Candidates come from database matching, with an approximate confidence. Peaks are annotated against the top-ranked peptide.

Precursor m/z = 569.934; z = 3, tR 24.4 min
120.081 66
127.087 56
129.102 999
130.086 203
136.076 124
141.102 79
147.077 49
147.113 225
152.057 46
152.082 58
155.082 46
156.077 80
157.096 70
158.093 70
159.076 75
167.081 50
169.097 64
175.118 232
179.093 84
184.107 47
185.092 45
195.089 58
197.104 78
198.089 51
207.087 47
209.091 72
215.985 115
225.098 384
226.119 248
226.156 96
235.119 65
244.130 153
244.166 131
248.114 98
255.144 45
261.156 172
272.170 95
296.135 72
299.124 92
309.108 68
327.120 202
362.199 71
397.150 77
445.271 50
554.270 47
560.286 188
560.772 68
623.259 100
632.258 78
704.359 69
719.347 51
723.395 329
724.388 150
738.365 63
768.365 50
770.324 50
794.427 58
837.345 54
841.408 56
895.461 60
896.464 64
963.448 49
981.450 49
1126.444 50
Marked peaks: 147.11 (y1 +K) | 261.16 (y2 +N) | 445.27 (y4 +IA) | 704.36 (y7 +GSD) | 841.41 (y8 +H) | 225.10 (b2 +HS) | 296.14 (b3 +A) | 770.32 (b9) | 632.26 (b14++) | 129.10 (y1-H2O) | 130.09 (y1-NH3) | 244.13 (y2-NH3) | 207.09 (b2-H2O) | 623.26 (b14-H2O++) | 197.10 (a2) | 226.12 (internal-AGP) | 397.15 (internal-HGSD)
Ranking:
1. HSAMGGTAGPHGSDIANK	0.65
2. HSAMGGTAGPHGSDLANK	0.25
The I/L forms fit the peaks equally well.

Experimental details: Sample details: material: conidial surface peptides (trypsin shaving); medium: potato dextrose agar. Proteolytic enzyme: trypsin. Acquisition was done on Q Exactive HF.